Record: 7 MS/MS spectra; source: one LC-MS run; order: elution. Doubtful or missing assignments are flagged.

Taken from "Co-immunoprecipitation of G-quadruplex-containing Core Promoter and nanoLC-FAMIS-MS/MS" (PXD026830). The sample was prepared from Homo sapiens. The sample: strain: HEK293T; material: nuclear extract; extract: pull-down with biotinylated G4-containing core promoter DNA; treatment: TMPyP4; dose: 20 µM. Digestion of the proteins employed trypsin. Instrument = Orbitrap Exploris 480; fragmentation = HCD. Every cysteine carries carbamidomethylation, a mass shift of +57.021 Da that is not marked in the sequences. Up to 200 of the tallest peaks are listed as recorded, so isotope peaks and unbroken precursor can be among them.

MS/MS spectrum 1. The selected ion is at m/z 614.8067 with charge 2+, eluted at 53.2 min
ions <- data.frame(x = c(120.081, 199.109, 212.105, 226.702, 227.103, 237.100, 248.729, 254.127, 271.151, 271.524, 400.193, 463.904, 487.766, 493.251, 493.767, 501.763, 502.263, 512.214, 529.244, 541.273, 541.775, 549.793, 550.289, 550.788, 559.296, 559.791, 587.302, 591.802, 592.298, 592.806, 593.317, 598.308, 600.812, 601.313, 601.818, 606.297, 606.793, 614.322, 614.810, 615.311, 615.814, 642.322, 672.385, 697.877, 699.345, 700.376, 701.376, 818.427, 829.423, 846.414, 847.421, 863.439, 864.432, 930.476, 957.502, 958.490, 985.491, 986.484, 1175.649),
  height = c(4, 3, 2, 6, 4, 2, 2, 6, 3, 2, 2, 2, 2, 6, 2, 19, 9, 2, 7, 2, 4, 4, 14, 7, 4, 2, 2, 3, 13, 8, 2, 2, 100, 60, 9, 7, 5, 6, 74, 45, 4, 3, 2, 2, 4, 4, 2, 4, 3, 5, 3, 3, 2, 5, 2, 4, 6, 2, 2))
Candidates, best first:
#1 ERNEGNEKPR (confidence 90%)
Bond coverage: 3 of 9
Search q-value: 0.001
From protein: FERM domain-containing protein 1 (FRMD1, Q8N878)
Neutral mass: 1227.599 Da
Marked peaks:
b3: 400.193
b4-NH3: 512.214
b4: 529.244
y9-H2O++: 541.273
y9-NH3++: 541.775
y9++: 550.289
y9++ isotope: 550.788
precursor-NH3++: 606.297
precursor-NH3++ isotope: 606.793
precursor++: 614.810
precursor++ isotope: 615.311
precursor++ 2nd isotope: 615.814
y6: 700.376
y6 isotope: 701.376
y7: 829.423

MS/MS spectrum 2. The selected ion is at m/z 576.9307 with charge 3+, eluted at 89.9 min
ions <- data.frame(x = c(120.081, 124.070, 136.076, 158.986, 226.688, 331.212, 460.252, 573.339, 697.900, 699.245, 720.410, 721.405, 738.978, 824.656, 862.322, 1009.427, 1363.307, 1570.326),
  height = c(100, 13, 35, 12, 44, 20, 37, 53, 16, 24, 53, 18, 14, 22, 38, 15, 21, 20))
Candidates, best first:
#1 CGHSEQYFFLEVGR (confidence 90%)
Bond coverage: 5 of 13
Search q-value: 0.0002
From protein: Insulin receptor substrate 4 (IRS4, O14654)
Neutral mass: 1727.770 Da
Marked peaks:
imm F: 120.081
imm Y: 136.076
y3: 331.212
y4: 460.252
y5: 573.339
y6: 720.410
b7: 862.322

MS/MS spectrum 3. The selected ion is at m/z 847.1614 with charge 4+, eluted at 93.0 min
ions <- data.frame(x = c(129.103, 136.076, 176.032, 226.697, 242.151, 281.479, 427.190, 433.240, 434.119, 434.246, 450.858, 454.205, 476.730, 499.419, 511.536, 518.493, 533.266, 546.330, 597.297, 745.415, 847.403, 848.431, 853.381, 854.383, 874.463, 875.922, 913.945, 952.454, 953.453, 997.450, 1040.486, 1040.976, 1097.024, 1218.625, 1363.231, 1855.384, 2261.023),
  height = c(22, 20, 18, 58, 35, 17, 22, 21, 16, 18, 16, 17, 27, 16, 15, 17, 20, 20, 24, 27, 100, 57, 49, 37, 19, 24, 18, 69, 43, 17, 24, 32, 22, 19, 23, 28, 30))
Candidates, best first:
#1 M(+15.99)EKDVYAVLQLEAEEKEM(+15.99)QQSEAQINTAK (confidence 90%)
Bond coverage: 10 of 28
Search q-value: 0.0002
From protein: Probable ATP-dependent RNA helicase DDX27 (DDX27, Q96GQ7)
Neutral mass: 3384.616 Da
Marked peaks:
y1-H2O: 129.103
imm Y: 136.076
internal-LQ: 242.151
b7++: 427.190
y4: 433.240
b8++: 476.730
b9++: 533.266
y5: 546.330
b10++: 597.297
y7: 745.415
b7: 853.381
b7 isotope: 854.383
y8: 874.463
y15++: 875.922
b8: 952.454
b8 isotope: 953.453
y18++: 1040.486
y19++: 1097.024

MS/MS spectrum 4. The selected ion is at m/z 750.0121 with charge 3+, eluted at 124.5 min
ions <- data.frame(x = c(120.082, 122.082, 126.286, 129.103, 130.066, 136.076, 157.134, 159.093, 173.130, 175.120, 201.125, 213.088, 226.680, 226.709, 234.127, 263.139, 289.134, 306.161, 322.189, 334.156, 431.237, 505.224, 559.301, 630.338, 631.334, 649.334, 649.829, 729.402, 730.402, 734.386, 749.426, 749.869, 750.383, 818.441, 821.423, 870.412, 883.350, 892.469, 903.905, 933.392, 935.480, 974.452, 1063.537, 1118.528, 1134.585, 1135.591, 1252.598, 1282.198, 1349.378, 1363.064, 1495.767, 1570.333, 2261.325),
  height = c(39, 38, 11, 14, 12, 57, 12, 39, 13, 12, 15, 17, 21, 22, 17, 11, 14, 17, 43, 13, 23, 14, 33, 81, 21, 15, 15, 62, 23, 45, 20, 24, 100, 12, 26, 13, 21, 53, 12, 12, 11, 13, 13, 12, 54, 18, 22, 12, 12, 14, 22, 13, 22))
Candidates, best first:
#1 GEM(+15.99)DSFSLISDSAYVAQNAAR (confidence 90%)
Bond coverage: 8 of 20
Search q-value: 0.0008
From protein: Activating signal cointegrator 1 complex subunit 3 (ASCC3, Q8N3C0)
Neutral mass: 2247.014 Da
Marked peaks:
imm F: 120.082
imm Y: 136.076
y1: 175.120
y4: 431.237
y5: 559.301
y6: 630.338
y7: 729.402
y7 isotope: 730.402
b8: 883.350
y8: 892.469
y12: 1252.598

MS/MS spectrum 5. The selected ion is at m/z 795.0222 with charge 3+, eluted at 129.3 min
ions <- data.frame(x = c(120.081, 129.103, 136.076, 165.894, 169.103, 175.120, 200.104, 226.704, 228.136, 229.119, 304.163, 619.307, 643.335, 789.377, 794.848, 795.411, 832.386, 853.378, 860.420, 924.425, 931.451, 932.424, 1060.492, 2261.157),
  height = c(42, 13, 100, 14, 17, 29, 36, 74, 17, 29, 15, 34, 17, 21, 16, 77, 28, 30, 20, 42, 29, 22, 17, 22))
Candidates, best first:
#1 AQWEM(+15.99)GIVQAEEAASM(+15.99)SVEER (confidence 90%)
Bond coverage: 6 of 20
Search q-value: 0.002
From protein: Histone-lysine N-methyltransferase NSD2 (NSD2, O96028)
Neutral mass: 2382.045 Da
Marked peaks:
y1: 175.120
b2: 200.104
y2: 304.163
y5: 619.307
y7-CH4SO: 789.377
y7: 853.378
y8-CH4SO: 860.420
y8: 924.425
y9-CH4SO: 931.451
y10-CH4SO: 1060.492

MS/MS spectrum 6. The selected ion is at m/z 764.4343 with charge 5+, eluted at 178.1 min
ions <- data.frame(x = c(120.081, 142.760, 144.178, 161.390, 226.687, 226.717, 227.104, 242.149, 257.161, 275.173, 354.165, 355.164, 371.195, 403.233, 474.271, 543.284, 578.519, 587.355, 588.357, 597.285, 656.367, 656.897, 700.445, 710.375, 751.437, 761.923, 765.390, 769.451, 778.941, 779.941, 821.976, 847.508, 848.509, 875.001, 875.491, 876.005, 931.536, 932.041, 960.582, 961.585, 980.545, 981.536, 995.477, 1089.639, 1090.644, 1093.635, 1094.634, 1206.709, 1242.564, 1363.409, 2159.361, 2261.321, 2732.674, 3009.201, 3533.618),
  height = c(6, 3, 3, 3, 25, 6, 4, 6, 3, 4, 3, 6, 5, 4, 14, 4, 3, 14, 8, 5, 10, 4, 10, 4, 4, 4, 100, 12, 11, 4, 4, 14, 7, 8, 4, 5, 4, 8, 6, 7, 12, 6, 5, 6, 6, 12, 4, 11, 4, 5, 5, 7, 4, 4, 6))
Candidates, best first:
#1 ATLQEILPEVLKADLNIILSSPEQLELFLLAQQK (confidence 90%)
Bond coverage: 13 of 33
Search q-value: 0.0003
From protein: Myb-binding protein 1A (MYBBP1A, Q9BQG0)
Neutral mass: 3817.135 Da
Marked peaks:
imm F: 120.081
internal-PE: 227.104
internal-LQ: 242.149
y2-H2O: 257.161
y2: 275.173
internal-PEQ: 355.164
internal-LQE: 371.195
y3: 403.233
y4: 474.271
b5: 543.284
y5: 587.355
y5 isotope: 588.357
b6: 656.367
y11-H2O++: 656.897
y6: 700.445
internal-PEQLEL: 710.375
b7-H2O: 751.437
b7: 769.451
y13++: 778.941
y7: 847.508
y7 isotope: 848.509
b16++: 875.001
b17++: 931.536
b17++ isotope: 932.041
y9: 1089.639
y9 isotope: 1090.644

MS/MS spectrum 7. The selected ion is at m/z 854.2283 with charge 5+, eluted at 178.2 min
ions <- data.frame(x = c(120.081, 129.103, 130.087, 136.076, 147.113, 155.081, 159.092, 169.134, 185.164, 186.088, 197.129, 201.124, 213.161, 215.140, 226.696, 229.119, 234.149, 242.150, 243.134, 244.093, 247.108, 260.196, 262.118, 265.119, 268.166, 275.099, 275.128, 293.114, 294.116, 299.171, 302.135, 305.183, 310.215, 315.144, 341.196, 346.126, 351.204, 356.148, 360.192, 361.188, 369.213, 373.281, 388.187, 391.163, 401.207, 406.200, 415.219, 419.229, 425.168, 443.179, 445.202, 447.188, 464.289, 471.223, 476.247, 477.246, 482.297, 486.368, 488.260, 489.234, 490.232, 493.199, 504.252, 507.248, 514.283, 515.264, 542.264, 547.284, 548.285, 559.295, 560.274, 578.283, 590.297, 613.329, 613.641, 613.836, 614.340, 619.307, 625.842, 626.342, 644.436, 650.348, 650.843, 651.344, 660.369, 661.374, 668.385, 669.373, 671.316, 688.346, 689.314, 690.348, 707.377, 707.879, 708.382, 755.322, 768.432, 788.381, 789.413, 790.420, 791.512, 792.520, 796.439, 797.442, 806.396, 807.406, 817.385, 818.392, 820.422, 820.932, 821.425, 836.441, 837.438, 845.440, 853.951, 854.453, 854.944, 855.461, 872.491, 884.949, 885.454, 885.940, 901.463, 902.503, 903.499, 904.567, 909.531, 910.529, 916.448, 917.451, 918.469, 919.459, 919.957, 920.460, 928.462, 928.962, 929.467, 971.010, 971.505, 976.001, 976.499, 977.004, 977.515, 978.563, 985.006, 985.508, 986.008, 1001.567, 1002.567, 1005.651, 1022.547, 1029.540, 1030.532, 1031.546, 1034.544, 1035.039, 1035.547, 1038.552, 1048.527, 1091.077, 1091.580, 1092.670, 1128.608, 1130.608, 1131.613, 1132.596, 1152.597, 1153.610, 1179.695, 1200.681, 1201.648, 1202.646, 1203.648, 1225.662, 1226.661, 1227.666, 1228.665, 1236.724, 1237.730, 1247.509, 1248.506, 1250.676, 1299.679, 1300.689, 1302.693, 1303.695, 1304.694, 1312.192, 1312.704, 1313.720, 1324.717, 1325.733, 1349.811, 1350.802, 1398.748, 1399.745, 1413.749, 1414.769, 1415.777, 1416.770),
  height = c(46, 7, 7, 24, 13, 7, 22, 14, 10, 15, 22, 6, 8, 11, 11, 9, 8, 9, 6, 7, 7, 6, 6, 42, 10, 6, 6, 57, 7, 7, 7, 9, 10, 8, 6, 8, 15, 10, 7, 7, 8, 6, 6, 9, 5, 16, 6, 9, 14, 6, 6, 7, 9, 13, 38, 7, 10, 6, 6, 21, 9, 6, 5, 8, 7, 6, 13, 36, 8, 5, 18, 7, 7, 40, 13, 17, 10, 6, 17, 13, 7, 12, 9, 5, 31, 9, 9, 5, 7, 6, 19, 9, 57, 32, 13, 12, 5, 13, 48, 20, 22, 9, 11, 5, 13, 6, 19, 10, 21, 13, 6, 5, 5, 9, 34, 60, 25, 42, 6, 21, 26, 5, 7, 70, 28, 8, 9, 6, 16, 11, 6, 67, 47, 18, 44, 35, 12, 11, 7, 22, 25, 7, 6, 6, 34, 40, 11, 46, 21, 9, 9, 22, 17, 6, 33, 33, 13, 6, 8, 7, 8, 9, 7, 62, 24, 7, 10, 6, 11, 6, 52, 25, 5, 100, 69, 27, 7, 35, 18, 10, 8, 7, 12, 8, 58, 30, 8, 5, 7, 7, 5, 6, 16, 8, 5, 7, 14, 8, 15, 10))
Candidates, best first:
#1 LDYSEFFTEDVGQLPGLTIWQIENFVPVLVEEAFHGK (confidence 60%)
Neutral mass: 4266.105 Da
Marked peaks:
imm F: 120.081
y1-H2O: 129.103
y1-NH3: 130.087
imm Y: 136.076
y1: 147.113
imm W: 159.092
a2: 201.124
b2: 229.119
y3: 341.196
y4: 488.260
y5: 559.295
y11++: 613.329
y11++ isotope: 613.836
y11++ 2nd isotope: 614.340
y6-NH3: 671.316
y6: 688.346
b6: 755.322
y7: 817.385
y7 isotope: 818.392
y8: 916.448
y8 isotope: 917.451
y9: 1029.540
y10: 1128.608
y11: 1225.662
y11 isotope: 1226.661
y11 2nd isotope: 1227.666
y11 3rd isotope: 1228.665
b10: 1247.509
b10 isotope: 1248.506
y23++: 1312.192
y23++ isotope: 1312.704
y12: 1324.717
Another precursor seems to contribute: HHYLRPSLFVYPEESLVIGSSTLFSALLIK, 4+, precursor 854.97. Ions: y2 260.196, b2 275.128, y3 373.281, y4 486.368, y6 644.436, b5 707.377, y10 1092.670, y11 1179.695, y12 1236.724, b10 1250.676, y13 1349.811, b11 1413.749